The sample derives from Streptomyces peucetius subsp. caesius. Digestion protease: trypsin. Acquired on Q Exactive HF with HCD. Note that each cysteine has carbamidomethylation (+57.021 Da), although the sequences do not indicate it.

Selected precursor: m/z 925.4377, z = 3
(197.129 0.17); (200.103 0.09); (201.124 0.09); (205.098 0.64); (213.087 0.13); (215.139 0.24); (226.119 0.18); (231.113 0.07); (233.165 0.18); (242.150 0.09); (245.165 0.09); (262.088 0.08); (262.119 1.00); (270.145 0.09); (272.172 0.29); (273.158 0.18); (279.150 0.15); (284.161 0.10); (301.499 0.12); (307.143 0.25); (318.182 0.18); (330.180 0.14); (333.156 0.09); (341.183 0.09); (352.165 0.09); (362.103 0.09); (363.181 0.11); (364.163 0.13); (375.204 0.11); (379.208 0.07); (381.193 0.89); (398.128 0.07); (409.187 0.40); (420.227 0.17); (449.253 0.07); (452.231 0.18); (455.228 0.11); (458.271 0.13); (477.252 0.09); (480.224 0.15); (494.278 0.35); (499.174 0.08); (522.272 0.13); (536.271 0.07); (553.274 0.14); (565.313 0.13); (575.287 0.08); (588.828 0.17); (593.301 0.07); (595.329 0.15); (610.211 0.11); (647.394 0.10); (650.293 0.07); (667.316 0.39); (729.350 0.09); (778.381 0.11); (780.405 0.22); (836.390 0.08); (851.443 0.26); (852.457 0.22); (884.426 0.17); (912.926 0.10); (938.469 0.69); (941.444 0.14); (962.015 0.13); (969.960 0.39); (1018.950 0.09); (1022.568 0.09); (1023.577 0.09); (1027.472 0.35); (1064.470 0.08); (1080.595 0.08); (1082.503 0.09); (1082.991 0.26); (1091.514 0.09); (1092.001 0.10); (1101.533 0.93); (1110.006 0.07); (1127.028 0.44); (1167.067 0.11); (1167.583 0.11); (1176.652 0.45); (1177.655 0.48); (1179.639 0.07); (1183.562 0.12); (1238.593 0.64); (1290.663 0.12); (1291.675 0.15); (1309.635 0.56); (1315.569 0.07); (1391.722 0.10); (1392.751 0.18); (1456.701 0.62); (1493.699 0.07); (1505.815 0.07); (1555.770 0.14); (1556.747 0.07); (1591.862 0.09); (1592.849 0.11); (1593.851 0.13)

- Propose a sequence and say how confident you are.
  1. GFGFIAQDGGGPDVFAHYSAINSSGFR 99%

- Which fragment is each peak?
  b3 262.119; y10 1101.533; a4 381.193; y9 938.469; b2 205.098; y11 1238.593; y13 1456.701; y12 1309.635; y22²⁺ 1127.028; b4 409.187; y19²⁺ 969.960; y6 667.316; a5 494.278; y20²⁺ 1027.472; y8 851.443; y21-NH3²⁺ 1082.991; y7 780.405; int. GFI 318.182; y16²⁺ 884.426; y5 553.274; y18²⁺ 941.444; y14 1555.770; a6 565.313; int. PD 213.087; b5 522.272; y23²⁺ 1183.562; y14²⁺ 778.381; y17²⁺ 912.926; int. FGF 352.165; y21²⁺ 1091.514; int. AQ 200.103; y20-NH3²⁺ 1018.950; y21-H2O²⁺ 1082.503; b8 836.390; b6 593.301; y6-NH3 650.293; y3 379.208
Apparently also in the isolation window: LTMDDFTGVTVSLTNPGGLGTVHSVPR (3+, m/z 924.48): b2 215.139; y2 272.172; y4 458.271; y5 595.329; y12 1176.652; y16 1591.862